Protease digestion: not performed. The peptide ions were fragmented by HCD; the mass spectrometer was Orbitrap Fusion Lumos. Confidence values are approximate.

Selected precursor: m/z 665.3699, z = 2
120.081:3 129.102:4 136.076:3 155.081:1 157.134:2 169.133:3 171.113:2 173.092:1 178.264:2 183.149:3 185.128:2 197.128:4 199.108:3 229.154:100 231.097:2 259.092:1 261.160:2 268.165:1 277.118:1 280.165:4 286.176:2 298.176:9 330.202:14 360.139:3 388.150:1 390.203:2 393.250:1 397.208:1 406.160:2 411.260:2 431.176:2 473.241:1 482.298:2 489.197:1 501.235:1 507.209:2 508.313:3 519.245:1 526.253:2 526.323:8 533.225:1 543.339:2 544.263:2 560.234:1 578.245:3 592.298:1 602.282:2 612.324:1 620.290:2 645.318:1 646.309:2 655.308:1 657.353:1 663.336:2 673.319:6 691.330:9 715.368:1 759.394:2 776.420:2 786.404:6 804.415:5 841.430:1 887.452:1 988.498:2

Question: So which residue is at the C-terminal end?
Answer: Leucine or isoleucine (L/I)

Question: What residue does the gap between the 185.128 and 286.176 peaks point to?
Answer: The two peaks differ by 101.048; this matches threonine (T), residue mass 101.048.

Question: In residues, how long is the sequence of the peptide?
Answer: The peptide has 12 residues.

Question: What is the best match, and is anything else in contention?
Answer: LATEEFLPVTPI [confident, 99%]

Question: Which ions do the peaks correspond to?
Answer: imm F at 120.081; AT-H2O internal at 155.081; a2 at 157.134; PV-CO internal at 169.133; TP-CO internal at 171.113; AT internal at 173.092; b2 at 185.128; PV internal at 197.128; TP internal at 199.108; y2 at 229.154; TE internal at 231.097; EE internal at 259.092; FL internal at 261.160; b3-H2O at 268.165; EF internal at 277.118; PVT-H2O internal at 280.165; b3 at 286.176; PVT internal at 298.176; y3 at 330.202; TEE internal at 360.139; EEF-H2O internal at 388.150; EFL internal at 390.203; b4-H2O at 397.208; EEF internal at 406.160; y4-H2O at 411.260; ATEE internal at 431.176; TEEF internal at 507.209; y5-H2O at 508.313; EEFL internal at 519.245; b5-H2O at 526.253; y5 at 526.323; b5 at 544.263; a6 at 663.336; b6-H2O at 673.319; b6 at 691.330; a7 at 776.420; b7-H2O at 786.404; b7 at 804.415

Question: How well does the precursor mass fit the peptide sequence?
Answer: The theoretical value, m/z 665.3687, yields a relative error of +1.9 ppm.

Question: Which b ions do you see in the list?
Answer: b2, b3, b5, b6 and b7.

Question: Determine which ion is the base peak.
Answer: The signal at m/z 229.154 corresponds to y2, namely the last 2 residues (PI), charge 1+.